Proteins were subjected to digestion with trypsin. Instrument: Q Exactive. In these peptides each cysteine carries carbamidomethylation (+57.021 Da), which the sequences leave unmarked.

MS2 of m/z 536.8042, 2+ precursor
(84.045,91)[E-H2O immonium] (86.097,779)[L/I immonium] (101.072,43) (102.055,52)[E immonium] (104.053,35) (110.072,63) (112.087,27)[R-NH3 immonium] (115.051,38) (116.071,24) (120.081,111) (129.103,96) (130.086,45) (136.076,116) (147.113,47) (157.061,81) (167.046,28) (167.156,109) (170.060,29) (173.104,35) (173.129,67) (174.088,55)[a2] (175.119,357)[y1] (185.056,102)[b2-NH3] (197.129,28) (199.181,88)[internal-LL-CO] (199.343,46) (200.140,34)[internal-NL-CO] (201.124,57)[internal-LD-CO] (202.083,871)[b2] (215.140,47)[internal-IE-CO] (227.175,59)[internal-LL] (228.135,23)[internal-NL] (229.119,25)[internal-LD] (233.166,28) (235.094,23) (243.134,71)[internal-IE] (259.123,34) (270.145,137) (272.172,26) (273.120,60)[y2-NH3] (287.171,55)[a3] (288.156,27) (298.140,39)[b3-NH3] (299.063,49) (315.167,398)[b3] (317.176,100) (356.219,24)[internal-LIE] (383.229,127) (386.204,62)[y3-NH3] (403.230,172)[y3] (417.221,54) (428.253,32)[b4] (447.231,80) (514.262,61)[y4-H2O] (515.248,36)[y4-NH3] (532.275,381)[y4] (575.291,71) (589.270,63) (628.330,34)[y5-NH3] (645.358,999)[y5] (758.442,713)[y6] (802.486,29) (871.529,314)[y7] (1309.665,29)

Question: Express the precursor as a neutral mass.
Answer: From (m/z − 1.00728) × 2 we get 1071.594 Da.

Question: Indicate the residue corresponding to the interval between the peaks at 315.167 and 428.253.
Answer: Between the peaks lies a gap of 113.086, matching leucine or isoleucine (L/I), for which the residue mass is 113.084.

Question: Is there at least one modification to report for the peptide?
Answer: Nope.

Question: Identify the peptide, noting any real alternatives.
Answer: SNLLIELDR
Conf.: 0.99

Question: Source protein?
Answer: Spermidine/putrescine import ATP-binding protein PotA (potA, A0AAF1DBD2, Treponema phagedenis), residues 172 to 180.

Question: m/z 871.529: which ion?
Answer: What appears at m/z 871.529 is y7, namely the last 7 residues (LLIELDR), charge 1+.

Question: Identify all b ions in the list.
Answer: b2, b3 and b4.